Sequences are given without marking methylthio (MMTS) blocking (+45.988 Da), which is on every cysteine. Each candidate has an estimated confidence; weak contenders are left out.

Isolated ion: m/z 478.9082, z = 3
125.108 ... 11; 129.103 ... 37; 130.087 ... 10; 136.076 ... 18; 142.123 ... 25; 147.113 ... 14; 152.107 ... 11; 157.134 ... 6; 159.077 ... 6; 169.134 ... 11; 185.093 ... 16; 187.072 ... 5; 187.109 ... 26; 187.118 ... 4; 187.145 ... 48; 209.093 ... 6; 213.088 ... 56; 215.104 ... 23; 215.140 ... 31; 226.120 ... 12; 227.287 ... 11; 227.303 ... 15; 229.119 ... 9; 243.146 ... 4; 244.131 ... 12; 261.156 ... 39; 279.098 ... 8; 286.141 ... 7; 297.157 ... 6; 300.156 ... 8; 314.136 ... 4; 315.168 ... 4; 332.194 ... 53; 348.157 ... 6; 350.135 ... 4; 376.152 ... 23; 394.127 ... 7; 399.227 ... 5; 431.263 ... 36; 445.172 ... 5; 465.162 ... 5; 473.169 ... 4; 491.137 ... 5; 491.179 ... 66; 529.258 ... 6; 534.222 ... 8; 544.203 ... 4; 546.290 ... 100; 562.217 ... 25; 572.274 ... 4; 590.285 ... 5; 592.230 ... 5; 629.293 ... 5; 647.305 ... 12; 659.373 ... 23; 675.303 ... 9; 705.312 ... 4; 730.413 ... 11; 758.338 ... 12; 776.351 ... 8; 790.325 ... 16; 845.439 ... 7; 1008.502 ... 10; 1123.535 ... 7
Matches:
  LTPDYDALDVANK (prob. 99%)
Modifications: none
Calculated monoisotopic mass: 1433.7038 Da
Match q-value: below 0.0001
Neutral mass: 1433.703 Da
Fragment assignments: 546.290 y5 | 491.179 internal PDYD | 213.088 internal PD | 332.194 y3 | 187.145 a2 | 261.156 y2 | 129.103 y1-H2O | 431.263 y4 | 215.140 b2 | 187.109 internal DV-CO | 562.217 internal PDYDA | 659.373 y6 | 376.152 internal PDY | 215.104 internal DV | 136.076 Imm-Y | 185.093 internal PD-CO | 147.113 y1 | 244.131 y2-NH3 | 758.338 b7-H2O | 730.413 y7 | 1008.502 y9 | 130.087 y1-NH3 | 675.303 internal PDYDAL | 229.119 internal LD | 300.156 internal DAL | 776.351 b7 | 279.098 internal DY | 286.141 internal DVA | 1123.535 y10 | 394.127 internal DYD | 845.439 y8 | 529.258 y5-NH3 | 159.077 internal DA-CO | 399.227 internal ALDV | 187.072 internal DA | 590.285 b5 | 465.162 internal DYDA | 572.274 b5-H2O | 243.146 y2-H2O | 315.168 y3-NH3 | 705.312 b6 | 350.135 internal YDA | 314.136 internal TPD

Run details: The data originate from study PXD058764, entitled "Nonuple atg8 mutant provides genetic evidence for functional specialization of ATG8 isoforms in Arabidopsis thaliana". The sample was prepared from Arabidopsis thaliana. Recorded for this sample: strain: Col-0; material: seedlings, 7-day-old; extract: streptavidin pull-down of biotinylated proteins, on-bead trypsin digest. The proteins underwent trypsin digestion. The measurements used Orbitrap Exploris 480 as the mass spectrometer and HCD for fragmentation.